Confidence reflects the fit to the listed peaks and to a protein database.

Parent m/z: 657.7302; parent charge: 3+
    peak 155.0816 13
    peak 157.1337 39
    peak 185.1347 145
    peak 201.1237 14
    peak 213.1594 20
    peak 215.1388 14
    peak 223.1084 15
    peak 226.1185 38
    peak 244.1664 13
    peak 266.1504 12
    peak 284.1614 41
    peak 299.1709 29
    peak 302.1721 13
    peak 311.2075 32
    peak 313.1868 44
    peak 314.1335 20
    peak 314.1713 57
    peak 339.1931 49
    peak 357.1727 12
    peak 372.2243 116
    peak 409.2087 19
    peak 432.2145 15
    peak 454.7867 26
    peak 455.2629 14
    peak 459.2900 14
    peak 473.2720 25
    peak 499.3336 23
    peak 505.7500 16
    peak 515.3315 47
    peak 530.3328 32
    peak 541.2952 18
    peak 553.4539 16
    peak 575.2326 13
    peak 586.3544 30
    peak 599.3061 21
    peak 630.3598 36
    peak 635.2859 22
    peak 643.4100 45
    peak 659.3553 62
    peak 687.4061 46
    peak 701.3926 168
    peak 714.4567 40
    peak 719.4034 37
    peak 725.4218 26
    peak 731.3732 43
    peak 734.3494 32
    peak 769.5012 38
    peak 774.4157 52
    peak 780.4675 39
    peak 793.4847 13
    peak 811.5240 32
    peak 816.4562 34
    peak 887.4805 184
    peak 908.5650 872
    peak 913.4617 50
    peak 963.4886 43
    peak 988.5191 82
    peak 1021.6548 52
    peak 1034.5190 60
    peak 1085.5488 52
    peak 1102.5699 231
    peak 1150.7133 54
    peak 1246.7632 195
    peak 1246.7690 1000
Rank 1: ALEVQALPGALPAQLVRPK
Confidence: fairly confident, 90%
Lower-ranked matches: -
Elemental formula: C90H155N25O24
Error: +0.6 ppm
Cleavages seen: 8 of 18
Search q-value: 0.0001
Organism: Chlamydomonas reinhardtii
Observed mass: 1970.169 Da
What each peak is: 157.1337 [a2]; 226.1185 [internal PGA]; 244.1664 [y2]; 299.1709 [internal VQA]; 313.1868 [internal QAL]; 314.1713 [b3]; 454.7867 [y8²⁺]; 499.3336 [y4]; 541.2952 [b5]; 725.4218 [b7]; 811.5240 [y7]; 908.5650 [y8]; 1021.6548 [y9]; 1246.7632 [y12]
Likely also present: LSTIVPDTLAM(ox)ETLTPGAK (3+, m/z 658.69): 201.1237 [b2]; 302.1721 [b3]; 372.2243 [y4]; 473.2720 [y5]; 586.3544 [y6]; 687.4061 [y7]; 963.4886 [y9]; 1034.5190 [y10]

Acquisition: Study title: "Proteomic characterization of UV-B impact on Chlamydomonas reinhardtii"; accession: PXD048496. organism=Chlamydomonas reinhardtii. Conditions of this sample: material: cells, membrane-enriched pellet; treatment: control (UV-B blocked); time: 16 h; medium: High Salt Medium. Protein cleavage by trypsin. MS/MS acquired on Q Exactive HF.